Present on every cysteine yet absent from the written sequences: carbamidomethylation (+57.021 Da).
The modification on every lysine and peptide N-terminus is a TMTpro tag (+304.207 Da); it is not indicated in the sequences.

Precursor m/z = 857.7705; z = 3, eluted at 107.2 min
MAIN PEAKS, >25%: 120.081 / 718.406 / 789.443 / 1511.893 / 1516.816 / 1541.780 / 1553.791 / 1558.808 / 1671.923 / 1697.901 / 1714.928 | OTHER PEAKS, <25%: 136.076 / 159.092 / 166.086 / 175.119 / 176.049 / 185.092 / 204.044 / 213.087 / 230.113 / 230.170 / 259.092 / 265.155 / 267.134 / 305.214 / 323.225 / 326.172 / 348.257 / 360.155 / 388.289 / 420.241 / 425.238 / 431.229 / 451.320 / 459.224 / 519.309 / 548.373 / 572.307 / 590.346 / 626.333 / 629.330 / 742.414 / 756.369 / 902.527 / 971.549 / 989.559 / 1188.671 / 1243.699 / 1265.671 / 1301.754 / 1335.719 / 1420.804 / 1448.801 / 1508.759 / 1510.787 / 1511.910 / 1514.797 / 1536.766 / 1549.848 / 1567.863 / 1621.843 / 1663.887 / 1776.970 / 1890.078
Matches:
* DVAQALSFEDQICTPDLVVF - 0.99
PTMs: only the fixed ones
Theoretical neutral mass: 2570.2899 Da
Intensity explained: 23%
Cleavages seen: 12 of 19
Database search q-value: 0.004
Cleavage: one end was not made by the enzyme
Order not shown by the fragments: F8-E9, D10-Q11, C13-V18
Interpreted peaks: 120.081 is imm(F) | 166.086 is y1 | 265.155 is y2 | 305.214 is tag ion | 326.172 is internal PDL | 420.241 is b1 | 425.238 is internal PDLV | 519.309 is b2 | 590.346 is b3 | 718.406 is b4 | 789.443 is b5 | 902.527 is b6 | 971.549 is b7-H2O | 989.559 is b7 | 1265.671 is b9 | 1508.759 is b11 | 1621.843 is b12

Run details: The sample is from Rattus norvegicus. Hippocampus homogenized in 8 M urea/HEPES by sonication, reduced with TCEP, alkylated with iodoacetamide, trypsin digested; TMTpro labelled, fractionated, phosphopeptides enriched for phospho runs; analysed on Q Exactive HF. Enzyme: trypsin. The peptides were measured on Q Exactive HF.